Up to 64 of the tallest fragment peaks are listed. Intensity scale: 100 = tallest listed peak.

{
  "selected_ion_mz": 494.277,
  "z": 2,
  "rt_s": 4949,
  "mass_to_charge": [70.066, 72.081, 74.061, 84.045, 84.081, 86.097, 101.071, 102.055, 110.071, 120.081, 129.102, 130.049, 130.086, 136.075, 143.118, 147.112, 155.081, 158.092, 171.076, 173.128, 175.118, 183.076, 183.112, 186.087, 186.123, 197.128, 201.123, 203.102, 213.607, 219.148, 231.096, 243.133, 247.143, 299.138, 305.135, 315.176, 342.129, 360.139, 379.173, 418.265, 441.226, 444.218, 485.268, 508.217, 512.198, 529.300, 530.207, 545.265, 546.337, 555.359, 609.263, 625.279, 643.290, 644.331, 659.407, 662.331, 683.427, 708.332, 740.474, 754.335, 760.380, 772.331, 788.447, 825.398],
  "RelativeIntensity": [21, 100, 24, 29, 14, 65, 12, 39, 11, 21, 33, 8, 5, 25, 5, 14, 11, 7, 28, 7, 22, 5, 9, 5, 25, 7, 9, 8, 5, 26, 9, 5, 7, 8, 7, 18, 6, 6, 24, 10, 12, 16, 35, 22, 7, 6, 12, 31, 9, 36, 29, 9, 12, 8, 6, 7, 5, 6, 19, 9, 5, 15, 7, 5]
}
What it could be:
1) QAEIQASIK, favoured
Neutral mass: 986.539 Da
Annotation:
imm. E-H2O 84.045
imm. K-NH3 84.081
imm. L/I 86.097
a1 101.071
imm. E 102.055
y1-H2O 129.102
y1-NH3 130.086
y1 147.112
b2-NH3 183.076
y4-NH3^2+ 201.123
y4 418.265
precursor-H2O^2+ 485.268
y5-NH3 529.300
y6 659.407
y7 788.447

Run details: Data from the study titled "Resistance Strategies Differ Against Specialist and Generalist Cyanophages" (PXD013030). Sample conditions: organism: Synechococcus; treatment: cyanophage infection. Cleavage enzyme: trypsin. Measured on Q Exactive (HCD).